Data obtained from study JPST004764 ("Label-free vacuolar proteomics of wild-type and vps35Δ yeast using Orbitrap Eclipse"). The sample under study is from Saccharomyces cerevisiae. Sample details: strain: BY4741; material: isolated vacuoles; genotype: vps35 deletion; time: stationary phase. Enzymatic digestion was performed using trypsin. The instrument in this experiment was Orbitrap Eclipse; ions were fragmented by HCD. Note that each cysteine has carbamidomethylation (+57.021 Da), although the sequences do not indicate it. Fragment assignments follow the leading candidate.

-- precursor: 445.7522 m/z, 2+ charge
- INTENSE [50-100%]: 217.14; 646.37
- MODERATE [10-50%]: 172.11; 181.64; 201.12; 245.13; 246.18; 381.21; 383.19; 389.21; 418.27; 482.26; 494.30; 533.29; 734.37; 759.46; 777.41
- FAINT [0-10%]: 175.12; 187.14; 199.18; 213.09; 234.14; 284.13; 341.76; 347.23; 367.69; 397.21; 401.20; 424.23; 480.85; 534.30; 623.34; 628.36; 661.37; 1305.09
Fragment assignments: 217.14 a2, 646.37 y6, 759.46 y7, 533.29 y5, 418.27 y4, 201.12 y4-17(2+), 246.18 y2, 245.13 b2, 628.36 y6-18, 347.23 y3, 401.20 internal-LDAT
Best match: MILDATVK
How sure: 99%
Next best: -
Mods: none; Calculated mass: 889.4943 Da; Precursor error: -5.0 ppm; Explained intensity: 51%; Source protein: Myosin-2 (MYO2, P19524); Position in protein: 747-754; Precursor neutral mass: 889.490 Da; Residues the ladder does not order: V7-K8